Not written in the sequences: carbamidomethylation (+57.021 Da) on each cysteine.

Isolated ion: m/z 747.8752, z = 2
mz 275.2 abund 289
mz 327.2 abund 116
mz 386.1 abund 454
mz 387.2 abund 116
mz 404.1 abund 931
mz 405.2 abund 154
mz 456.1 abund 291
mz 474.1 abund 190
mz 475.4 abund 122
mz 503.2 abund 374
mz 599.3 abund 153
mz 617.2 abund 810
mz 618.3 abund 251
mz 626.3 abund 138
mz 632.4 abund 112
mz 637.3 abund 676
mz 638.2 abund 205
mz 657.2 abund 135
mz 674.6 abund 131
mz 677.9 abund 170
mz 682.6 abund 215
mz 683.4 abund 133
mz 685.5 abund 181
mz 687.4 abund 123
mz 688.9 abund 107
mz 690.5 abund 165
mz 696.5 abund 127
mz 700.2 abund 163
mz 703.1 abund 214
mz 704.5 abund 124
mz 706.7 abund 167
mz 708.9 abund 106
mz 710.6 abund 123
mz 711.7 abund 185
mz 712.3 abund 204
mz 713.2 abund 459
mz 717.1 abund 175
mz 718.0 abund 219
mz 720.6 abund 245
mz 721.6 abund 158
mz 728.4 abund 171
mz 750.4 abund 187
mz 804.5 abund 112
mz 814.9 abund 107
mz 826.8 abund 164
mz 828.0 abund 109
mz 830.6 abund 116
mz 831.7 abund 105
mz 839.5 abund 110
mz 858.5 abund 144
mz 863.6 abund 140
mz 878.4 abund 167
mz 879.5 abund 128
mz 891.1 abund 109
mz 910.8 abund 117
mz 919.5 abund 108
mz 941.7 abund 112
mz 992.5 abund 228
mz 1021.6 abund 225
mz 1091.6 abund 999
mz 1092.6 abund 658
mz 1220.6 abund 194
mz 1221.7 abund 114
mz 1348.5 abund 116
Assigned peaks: 275.2 = y2, 327.2 = b3-H2O, 404.1 = y3, 405.2 = y3 13C, 474.1 = b4, 503.2 = y4, 599.3 = y5-H2O, 617.2 = y5, 618.3 = y5 13C, 626.3 = y10^2+, 637.3 = b5, 638.2 = b5 13C, 728.4 = y6-NH3, 750.4 = b6, 858.5 = y7, 878.4 = b7, 992.5 = b8, 1021.6 = y8, 1091.6 = b9, 1092.6 = b9 13C, 1220.6 = b10, 1221.7 = b10 13C, 1348.5 = b11
Suggested sequence: (carb)-SLTEYLQNVEQK (confidence 90%)
Modifications: carbamylation on the N-terminus; From protein: Kinesin-1 heavy chain (KIF5B, P33176); Protein positions: 645-656; Protein's organism: Homo sapiens; Order taken from the database: S1-L2, T3-E4

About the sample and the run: The analysed material came from Homo sapiens. Sample conditions: strain: 38HK (HPV38 E6/E7-transformed keratinocytes); material: nuclear protein extract; extract: tandem affinity purification (IgG then calmodulin). Protease: trypsin. MS/MS on LTQ Orbitrap Elite, fragmentation by CID. Expect fragment mass errors of up to 0.5 m/z.